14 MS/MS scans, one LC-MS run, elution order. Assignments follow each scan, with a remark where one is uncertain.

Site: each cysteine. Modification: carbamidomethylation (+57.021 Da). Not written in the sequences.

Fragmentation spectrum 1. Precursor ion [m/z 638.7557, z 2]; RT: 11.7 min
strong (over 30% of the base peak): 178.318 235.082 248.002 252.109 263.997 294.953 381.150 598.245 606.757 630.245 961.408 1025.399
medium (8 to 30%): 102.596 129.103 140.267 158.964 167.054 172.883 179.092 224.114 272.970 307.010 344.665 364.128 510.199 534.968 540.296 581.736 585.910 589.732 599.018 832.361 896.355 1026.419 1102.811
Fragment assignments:
224.114  a2
235.082  b2-NH3
252.109  b2
364.128  b3-NH3
381.150  b3
510.199  b4
581.736  y9^2+
606.757  precursor-CH4SO^2+
630.245  precursor-NH3^2+
832.361  y7-CH4SO
896.355  y7
961.408  y8-CH4SO
1025.399  y8
Best hit: NHEEEM[Oxidation]NAMR
Chance of being right: 55%
Other candidates: NHEEEMNAM[Oxidation]R (prob. 35%)
Organism: Xenopus laevis

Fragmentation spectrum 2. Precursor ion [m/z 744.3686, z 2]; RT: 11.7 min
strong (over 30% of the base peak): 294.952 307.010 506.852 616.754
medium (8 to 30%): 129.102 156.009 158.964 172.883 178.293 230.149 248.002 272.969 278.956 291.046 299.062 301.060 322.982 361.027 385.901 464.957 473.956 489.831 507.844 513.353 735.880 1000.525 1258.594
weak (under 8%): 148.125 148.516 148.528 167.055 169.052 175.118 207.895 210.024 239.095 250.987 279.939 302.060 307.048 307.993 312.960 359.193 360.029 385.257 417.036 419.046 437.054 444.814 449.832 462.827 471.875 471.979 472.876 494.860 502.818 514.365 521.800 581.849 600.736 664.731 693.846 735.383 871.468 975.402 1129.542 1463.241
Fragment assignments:
175.118  y1
230.149  b2
359.193  b3
385.257  y3
513.353  y4
693.846  y11^2+
871.468  y7
975.402  b8
1000.525  y8
1129.542  y9
1258.594  y10
Best hit: TKEEENEDKPIR
Chance of being right: 90%
Mass error: -2.5 ppm
Bond coverage: 8 of 11
Organism: Xenopus laevis
Order taken from the database: N6-D8, P10-I11

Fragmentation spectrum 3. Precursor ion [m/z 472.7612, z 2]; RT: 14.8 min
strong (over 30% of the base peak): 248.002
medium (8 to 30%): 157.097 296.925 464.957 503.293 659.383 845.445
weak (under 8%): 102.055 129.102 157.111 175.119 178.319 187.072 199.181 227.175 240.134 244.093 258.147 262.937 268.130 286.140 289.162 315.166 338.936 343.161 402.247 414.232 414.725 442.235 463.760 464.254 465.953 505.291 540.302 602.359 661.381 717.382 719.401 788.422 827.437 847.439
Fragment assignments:
102.055  imm(E)
129.102  a2
157.097  b2
175.119  y1
187.072  GE internal
244.093  GEG internal
258.147  a3
268.130  b3-H2O
286.140  b3
289.162  y2
315.166  a4
343.161  b4
402.247  y3
463.760  precursor-H2O^2+
464.254  precursor-NH3^2+
503.293  y4
602.359  y5
659.383  y6
788.422  y7
827.437  y8-H2O
845.445  y8
Best hit: VGEGVTINR
Chance of being right: 99%
Mass error: -0.9 ppm
Bond coverage: 8 of 8
Order taken from the database: none

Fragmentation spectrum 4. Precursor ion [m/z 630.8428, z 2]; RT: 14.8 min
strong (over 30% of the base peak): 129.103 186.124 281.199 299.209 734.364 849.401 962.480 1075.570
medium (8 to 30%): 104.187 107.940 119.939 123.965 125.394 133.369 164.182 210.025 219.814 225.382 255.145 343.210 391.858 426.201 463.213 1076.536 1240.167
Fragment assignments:
129.103  y1-H2O
186.124  b2
281.199  b3-H2O
299.209  b3
463.213  y4
734.364  y7
849.401  y8
962.480  y9
1075.570  y10
Best hit: GKILDATVDNSK
Chance of being right: 90%
Mass error: -0.9 ppm
Bond coverage: 5 of 11
Order taken from the database: G1-K2, A6-V8, D9-K12

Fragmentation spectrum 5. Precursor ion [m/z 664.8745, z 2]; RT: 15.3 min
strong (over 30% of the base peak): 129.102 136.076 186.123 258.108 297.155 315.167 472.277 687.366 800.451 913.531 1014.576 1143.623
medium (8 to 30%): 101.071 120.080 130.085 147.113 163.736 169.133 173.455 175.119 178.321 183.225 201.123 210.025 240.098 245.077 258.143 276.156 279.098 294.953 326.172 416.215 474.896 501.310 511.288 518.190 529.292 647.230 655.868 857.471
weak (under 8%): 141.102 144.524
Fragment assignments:
101.071  imm(Q)
129.102  y1-H2O
130.085  y1-NH3
147.113  y1
186.123  b2
201.123  LS internal
258.143  y2-H2O
276.156  y2
297.155  b3-H2O
315.167  b3
326.172  PVE internal
416.215  b4
472.277  y4
511.288  b5-H2O
529.292  b5
655.868  precursor-H2O^2+
687.366  y6
800.451  y7
857.471  b8
913.531  y8
1014.576  y9
1143.623  y10
Best hit: GKETILSQPVEK
Chance of being right: 99%
Mass error: -0.2 ppm
Bond coverage: 8 of 11
Order taken from the database: G1-K2, S7-Q8, P9-V10

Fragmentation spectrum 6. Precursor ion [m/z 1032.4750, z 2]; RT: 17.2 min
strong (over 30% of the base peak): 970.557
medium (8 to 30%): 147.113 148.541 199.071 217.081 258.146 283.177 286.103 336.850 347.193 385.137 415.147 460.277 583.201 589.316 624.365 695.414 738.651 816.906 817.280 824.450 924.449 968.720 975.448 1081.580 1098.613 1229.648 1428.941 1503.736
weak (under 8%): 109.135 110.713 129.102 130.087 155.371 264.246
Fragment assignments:
129.102  y1-H2O
130.087  y1-NH3
147.113  y1
199.071  b2-H2O
217.081  b2
258.146  y2-H2O
283.177  PGK internal
286.103  b3-H2O
347.193  y3
415.147  b4-H2O
460.277  y4
589.316  y5
817.280  b8-H2O
924.449  y17^2+
970.557  y9
1081.580  y10-NH3
1098.613  y10
1229.648  y11
Best hit: DTSEEGSEMQPGKVELAEK
Chance of being right: 90%
Mass error: -0.5 ppm
Bond coverage: 8 of 18
Order taken from the database: D1-T2, S3-E8, P11-V14, A17-E18

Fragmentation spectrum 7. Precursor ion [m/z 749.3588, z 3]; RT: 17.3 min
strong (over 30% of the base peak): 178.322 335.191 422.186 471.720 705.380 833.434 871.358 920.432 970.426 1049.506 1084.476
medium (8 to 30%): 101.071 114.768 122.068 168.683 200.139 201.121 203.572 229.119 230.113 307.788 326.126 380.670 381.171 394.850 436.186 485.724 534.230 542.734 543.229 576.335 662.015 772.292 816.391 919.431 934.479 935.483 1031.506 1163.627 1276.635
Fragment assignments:
101.071  imm(Q)
201.121  a2
229.119  b2
230.113  TQ internal
335.191  y3
436.186  b7^2+
485.724  b8^2+
534.230  b9-NH3^2+
542.734  b9^2+
576.335  y5
705.380  y6
833.434  y7
871.358  b7
934.479  y8
935.483  y8 isotope
970.426  b8
1031.506  y9-H2O
1049.506  y9
1084.476  b9
1276.635  y11
Best hit: VEEHTM[Oxidation]QVNIDTQELQTSK
Chance of being right: 98%
Mass error: +0.6 ppm
Bond coverage: 10 of 18
Order taken from the database: V1-E2, E3-Q7, L15-Q16, T17-K19

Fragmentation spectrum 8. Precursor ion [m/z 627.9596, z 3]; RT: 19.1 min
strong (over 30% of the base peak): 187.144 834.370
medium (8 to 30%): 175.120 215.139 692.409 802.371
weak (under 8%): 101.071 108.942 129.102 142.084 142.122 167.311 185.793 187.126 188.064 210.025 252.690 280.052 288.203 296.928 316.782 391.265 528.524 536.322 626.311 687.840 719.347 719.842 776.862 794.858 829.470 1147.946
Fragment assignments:
175.120  y1
187.144  a2
215.139  b2
288.203  y2
536.322  y4
626.311  y11^2+
692.409  y6
719.347  y13^2+
719.842  y13^2+ isotope
776.862  y14^2+
802.371  y15-CH4SO^2+
829.470  y7
834.370  y15^2+
Best hit: TIDDADSSTM[Oxidation]HGVTFLR
Chance of being right: 99%
Mass error: -0.3 ppm
Bond coverage: 9 of 16
Order taken from the database: T1-I2, A5-D6, S7-M10, G12-V13, T14-F15

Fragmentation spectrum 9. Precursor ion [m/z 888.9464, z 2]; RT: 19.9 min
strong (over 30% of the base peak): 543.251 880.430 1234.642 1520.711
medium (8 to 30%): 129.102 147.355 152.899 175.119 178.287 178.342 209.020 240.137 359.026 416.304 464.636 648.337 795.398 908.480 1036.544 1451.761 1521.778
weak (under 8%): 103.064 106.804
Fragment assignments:
175.119  y1
240.137  b2-NH3
543.251  b5
648.337  y6
795.398  y7
880.430  precursor-NH3^2+
908.480  y8
1036.544  y9
1234.642  y11
Best hit: KQGNDPTQIFSVTGER
Chance of being right: 90%
Mass error: -1.1 ppm
Bond coverage: 6 of 15
Order taken from the database: K1-D5, P6-T7, S11-E15

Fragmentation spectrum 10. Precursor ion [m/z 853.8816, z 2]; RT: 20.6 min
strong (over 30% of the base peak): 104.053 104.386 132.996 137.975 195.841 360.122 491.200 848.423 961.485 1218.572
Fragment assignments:
104.053  imm(M)
360.122  b3
848.423  y7
961.485  y8
1218.572  y10
Best hit: [Acetyl]-ADMEEQLSDDEKVR
Chance of being right: 90%
Mass error: +1.3 ppm
Bond coverage: 4 of 13
Order taken from the database: A1-M3, E5-Q6, S8-R14

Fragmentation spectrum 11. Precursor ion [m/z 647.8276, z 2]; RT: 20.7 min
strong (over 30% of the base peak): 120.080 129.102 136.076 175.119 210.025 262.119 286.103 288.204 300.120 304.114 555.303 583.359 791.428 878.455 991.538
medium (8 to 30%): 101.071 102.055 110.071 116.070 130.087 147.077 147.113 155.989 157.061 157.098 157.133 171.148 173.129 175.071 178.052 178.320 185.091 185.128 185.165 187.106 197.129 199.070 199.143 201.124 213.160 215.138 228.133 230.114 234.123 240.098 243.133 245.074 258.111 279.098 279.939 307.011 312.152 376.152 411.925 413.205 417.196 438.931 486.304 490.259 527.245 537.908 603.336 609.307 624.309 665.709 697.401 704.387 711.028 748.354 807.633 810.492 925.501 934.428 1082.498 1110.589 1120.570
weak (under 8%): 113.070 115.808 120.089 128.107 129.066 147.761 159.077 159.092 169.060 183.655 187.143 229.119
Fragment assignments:
102.055  imm(E)
147.077  a2
157.061  b2-H2O
175.071  b2
175.119  y1
286.103  b3-H2O
288.204  y2
304.114  b3
417.196  b4
490.259  y4
603.336  y5
704.387  y6
791.428  y7
878.455  y8
991.538  y9
1120.570  y10
Best hit: SSELSSTISDLR
Chance of being right: 99%
Mass error: -0.4 ppm
Bond coverage: 9 of 11
Order taken from the database: S9-D10

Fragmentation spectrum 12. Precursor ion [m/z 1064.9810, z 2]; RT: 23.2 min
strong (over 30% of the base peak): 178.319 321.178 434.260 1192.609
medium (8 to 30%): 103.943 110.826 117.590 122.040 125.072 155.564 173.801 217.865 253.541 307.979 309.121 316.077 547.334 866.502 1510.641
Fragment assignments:
321.178  y3
434.260  y4
547.334  y5
866.502  y8
1192.609  y12
Best hit: EGASSSTSDDGPGDAFTILSSK
Chance of being right: 60%

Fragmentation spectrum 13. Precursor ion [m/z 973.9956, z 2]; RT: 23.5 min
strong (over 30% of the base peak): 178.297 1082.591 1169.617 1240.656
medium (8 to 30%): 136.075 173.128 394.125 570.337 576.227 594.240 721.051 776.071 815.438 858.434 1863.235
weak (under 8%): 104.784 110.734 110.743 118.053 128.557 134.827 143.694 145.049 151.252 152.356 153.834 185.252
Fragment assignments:
136.075  imm(Y)
173.128  a2
394.125  YDD internal
570.337  y5
576.227  b5-H2O
594.240  b5
815.438  y8
1082.591  y11
1169.617  y12
1240.656  y13
Best hit: SIYDDIASPGLGSTPLNAR
Chance of being right: 90%
Mass error: +1.1 ppm
Bond coverage: 6 of 18
Order taken from the database: S1-D5, P9-L11, G12-T14, P15-R19

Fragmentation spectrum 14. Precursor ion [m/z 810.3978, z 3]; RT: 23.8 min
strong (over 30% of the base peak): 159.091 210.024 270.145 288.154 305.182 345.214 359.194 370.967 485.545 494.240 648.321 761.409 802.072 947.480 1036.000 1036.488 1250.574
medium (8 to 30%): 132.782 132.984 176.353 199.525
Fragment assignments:
159.091  imm(W)
270.145  b3-H2O
288.154  b3
345.214  y3
359.194  b4
494.240  PPNAN internal
648.321  y6
761.409  y7
947.480  y8
1036.000  y19^2+
Best hit: SSIAPPNANQSLACAWLSTDPTK
Chance of being right: 90%
Mass error: +0.9 ppm
Bond coverage: 6 of 22
Order taken from the database: S1-I3, P5-A15, S18-D20, P21-K23

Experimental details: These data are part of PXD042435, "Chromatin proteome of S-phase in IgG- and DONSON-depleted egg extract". The sample was sourced from Xenopus laevis. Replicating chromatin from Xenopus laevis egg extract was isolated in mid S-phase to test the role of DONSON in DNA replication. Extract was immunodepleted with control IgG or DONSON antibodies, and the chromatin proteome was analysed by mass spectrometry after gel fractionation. Proteolytic enzyme: trypsin. The instrument in this experiment was Orbitrap Fusion Lumos.